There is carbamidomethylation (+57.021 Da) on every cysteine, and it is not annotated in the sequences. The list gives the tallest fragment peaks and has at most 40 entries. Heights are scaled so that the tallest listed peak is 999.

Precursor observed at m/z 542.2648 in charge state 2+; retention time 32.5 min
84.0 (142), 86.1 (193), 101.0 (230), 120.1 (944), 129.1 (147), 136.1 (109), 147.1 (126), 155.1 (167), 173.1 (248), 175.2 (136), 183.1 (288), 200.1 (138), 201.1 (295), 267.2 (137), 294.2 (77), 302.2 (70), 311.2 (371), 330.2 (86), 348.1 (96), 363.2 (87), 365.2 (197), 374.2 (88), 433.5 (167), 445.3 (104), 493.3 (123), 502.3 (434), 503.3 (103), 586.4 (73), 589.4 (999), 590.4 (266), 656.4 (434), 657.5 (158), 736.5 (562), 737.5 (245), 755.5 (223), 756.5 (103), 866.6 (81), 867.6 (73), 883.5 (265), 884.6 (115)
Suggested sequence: EAFFSGAQAR (confidence 99%)
Modifications: none | Formula: C48H70N14O15 | Monoisotopic mass: 1082.5145 Da | Explained intensity: 61% | Organism: Toxoplasma gondii
Marked peaks: y1 at 175.2, y3 at 374.2, y4 at 445.3, y5 at 502.3, y6 at 589.4, y7 at 736.5, y8 at 883.5, b2 at 201.1, b3 at 348.1, y8-18^2+ at 433.5, b2-18 at 183.1, b3-18 at 330.2, a2 at 173.1, imm. F at 120.1, y5 iso1 at 503.3, y6 iso1 at 590.4, y7 iso1 at 737.5, y8 iso1 at 884.6

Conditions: Sample species: Toxoplasma gondii. The protease here was trypsin. Instrument of acquisition: Orbitrap Eclipse. Fragment masses are of low resolution, good to about 0.5 m/z.